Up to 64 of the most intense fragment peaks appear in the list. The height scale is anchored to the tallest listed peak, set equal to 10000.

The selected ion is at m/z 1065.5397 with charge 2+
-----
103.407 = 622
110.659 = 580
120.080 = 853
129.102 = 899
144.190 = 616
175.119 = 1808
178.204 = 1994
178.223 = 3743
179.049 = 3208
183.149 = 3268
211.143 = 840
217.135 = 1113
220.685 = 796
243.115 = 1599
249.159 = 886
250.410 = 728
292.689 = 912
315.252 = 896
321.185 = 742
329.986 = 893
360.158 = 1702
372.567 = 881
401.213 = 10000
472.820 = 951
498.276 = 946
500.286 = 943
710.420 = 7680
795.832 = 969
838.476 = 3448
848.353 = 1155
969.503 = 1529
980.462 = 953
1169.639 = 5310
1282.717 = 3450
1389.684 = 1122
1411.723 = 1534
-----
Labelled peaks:
175.119 y1
401.213 y3
500.286 y4
710.420 y6
838.476 y7
1169.639 y10
1282.717 y11
360.158 b3
848.353 b7
217.135 a2
183.149 internal-PL-CO
211.143 internal-PL
Proposed peptide: LMDLDMELSLMQPLVPER
Match probability: 99%
Next best: -
Formula: C92H156N22O29S3; Bond coverage: 8 of 17; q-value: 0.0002; Observed mass: 2129.065 Da; Cleavage: one end was not made by the enzyme; Order not shown by the fragments: L1-D3, L4-E7, S9-M11, P13-L14, P16-E17

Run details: Experimental condition: run type: standard; material: synthetic tryptic peptide pool. The fragmentation method was HCD, and the measurements were made on Orbitrap Fusion ETD. Source: synthetic peptides.